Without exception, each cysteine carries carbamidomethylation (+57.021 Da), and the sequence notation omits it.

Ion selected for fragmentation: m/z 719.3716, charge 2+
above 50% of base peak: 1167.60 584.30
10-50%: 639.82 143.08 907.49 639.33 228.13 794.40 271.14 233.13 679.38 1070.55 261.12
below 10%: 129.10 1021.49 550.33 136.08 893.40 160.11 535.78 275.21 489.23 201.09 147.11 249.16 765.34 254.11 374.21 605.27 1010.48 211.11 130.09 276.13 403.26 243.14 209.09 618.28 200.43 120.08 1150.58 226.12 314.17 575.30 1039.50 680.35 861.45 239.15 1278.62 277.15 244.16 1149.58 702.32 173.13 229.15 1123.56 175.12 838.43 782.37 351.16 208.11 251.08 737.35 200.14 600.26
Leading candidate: [+43.0058]-VQPYLDEFQKK, fair
Observed mass: 1436.729 Da
Peak annotations: {"120.08": "immonium F", "129.10": "y1-H2O", "130.09": "y1-NH3", "136.08": "immonium Y", "143.08": "b1", "147.11": "y1", "226.12": "int. QP", "233.13": "int. PY-CO", "243.14": "a2", "249.16": "int. YL-CO", "254.11": "b2-NH3", "261.12": "int. PY", "271.14": "b2", "275.21": "y2", "276.13": "int. FQ", "277.15": "int. YL", "351.16": "b3-NH3", "374.21": "int. PYL", "403.26": "y3", "489.23": "int. PYLD", "535.78": "y8²⁺", "550.33": "y4", "575.30": "y9-H2O²⁺", "584.30": "y9²⁺", "618.28": "int. PYLDE", "639.33": "y10-H2O²⁺", "639.82": "y10-NH3²⁺", "679.38": "y5", "765.34": "int. PYLDEF", "794.40": "y6", "907.49": "y7", "1070.55": "y8", "1149.58": "y9-H2O", "1150.58": "y9-NH3", "1167.60": "y9", "1278.62": "y10-NH3"}

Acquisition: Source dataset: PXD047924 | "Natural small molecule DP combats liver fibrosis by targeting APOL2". In terms of species, the sample is from Homo sapiens. Experimental condition: strain: LX-2; material: hepatic stellate cells (live-cell labeling); comparison: 20 µM DP-PT probe versus 20 µM DP-PT probe plus 100 µM DP. Cleaved with trypsin. Instrument = Q Exactive; fragmentation = HCD.